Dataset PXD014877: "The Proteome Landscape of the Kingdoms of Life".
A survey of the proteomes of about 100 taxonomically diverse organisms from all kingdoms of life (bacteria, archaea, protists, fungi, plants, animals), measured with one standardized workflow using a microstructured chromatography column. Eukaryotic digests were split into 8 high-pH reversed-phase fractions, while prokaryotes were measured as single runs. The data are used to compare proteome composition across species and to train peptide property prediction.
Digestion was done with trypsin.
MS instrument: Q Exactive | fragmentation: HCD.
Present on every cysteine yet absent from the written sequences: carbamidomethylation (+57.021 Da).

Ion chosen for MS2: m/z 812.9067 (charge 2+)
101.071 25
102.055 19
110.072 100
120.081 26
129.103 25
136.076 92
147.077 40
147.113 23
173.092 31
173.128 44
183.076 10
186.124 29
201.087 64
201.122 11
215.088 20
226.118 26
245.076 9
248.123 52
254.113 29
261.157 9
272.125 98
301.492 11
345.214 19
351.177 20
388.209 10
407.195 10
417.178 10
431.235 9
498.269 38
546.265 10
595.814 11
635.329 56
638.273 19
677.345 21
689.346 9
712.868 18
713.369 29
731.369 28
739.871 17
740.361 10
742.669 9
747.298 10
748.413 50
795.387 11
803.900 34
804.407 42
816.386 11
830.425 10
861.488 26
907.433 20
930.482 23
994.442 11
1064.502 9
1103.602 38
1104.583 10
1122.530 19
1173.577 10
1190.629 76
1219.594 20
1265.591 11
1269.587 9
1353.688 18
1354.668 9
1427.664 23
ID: EAAYSNQILHHLTQ (almost certain)
PTMs: none | Chemical formula: C71H109N21O23 | Calculated monoisotopic mass: 1623.8005 Da | Mass error: -1.0 ppm | Explained intensity: 67% | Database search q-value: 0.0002 | Protein match: Delta-1-pyrroline-5-carboxylate synthase (ALDH18A1, A0A8V0X9K4) | Position in protein: 515-528 | Cleavage: one end was not made by the enzyme
Ion assignments: 147.077 y1+, 248.123 y2+, 498.269 y4+, 635.329 y5+, 748.413 y6+, 861.488 y7+, 1103.602 y9+, 1190.629 y10+, 595.814 y10++, 1353.688 y11+, 677.345 y11++, 712.868 y12++, 201.087 b2+, 272.125 b3+, 689.346 b12++, 739.871 b13++, 731.369 y6-NH3+, 183.076 b2-H2O+, 254.113 b3-H2O+, 417.178 b4-H2O+, 747.298 b7-NH3+, 102.055 a1+, 173.092 a2+, 803.900 prec-H2O++, 804.407 prec-NH3++, 388.209 int(LHH), 101.071 Q immonium, 110.072 H immonium, 136.076 Y immonium, 713.369 y12++ M+1